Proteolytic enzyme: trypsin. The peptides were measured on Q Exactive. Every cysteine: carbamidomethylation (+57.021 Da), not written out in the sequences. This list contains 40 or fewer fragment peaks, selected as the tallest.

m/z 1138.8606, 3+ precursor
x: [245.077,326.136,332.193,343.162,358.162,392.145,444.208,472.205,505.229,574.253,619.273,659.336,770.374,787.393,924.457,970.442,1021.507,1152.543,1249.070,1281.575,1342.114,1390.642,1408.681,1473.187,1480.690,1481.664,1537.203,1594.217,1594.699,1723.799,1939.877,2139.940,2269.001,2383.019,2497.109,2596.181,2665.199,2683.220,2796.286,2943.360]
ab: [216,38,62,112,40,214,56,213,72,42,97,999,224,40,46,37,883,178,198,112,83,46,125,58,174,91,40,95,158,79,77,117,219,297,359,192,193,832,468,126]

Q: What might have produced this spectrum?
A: NIDEFLSVIDEAESEKDAQEMPHQPTENAK, probability 99%

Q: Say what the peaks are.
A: y3 332.193; y6 659.336; y7 787.393; y8 924.457; y9 1021.507; y10 1152.543; y11 1281.575; y13 1480.690; y15 1723.799; y17 1939.877; y17 2+ 970.442; y19 2139.940; y20 2269.001; y22 2497.109; y22 2+ 1249.070; y23 2596.181; y24 2683.220; y24 2+ 1342.114; y25 2796.286; y26 2943.360; y28 2+ 1594.217; b3 343.162; b4 472.205; b5 619.273; y4-NH3 444.208; y7-NH3 770.374; y24-H2O 2665.199; b3-NH3 326.136; internal DE 245.077; internal IDE 358.162; internal DEF 392.145; internal IDEF 505.229

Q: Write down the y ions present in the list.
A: y3, y6, y7, y8, y9, y10, y11, y13, y15, y17, y19, y20, y22, y23, y24, y25, y26 and y28.